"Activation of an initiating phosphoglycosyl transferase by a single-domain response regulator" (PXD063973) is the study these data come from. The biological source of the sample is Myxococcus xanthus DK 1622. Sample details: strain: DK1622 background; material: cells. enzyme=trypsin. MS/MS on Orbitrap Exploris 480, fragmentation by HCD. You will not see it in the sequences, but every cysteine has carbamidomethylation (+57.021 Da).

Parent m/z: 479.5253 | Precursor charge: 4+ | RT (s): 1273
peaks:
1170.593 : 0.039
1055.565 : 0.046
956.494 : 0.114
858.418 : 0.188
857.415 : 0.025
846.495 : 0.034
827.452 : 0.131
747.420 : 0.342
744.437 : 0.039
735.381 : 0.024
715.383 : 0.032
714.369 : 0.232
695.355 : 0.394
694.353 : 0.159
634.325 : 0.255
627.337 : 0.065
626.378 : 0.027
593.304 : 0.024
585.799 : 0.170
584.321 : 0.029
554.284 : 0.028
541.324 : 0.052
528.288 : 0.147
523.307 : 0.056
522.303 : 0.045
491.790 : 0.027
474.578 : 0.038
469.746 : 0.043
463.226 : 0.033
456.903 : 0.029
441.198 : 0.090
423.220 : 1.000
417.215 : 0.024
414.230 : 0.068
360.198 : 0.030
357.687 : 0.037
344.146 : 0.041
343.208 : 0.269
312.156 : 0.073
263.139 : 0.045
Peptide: VHQDIAAVVEASRPVPVK, 80% / none of these, 20%
Annotated peaks: {"491.790": "y9++", "541.324": "y10++", "593.304": "b5", "626.378": "y12++", "735.381": "b7"}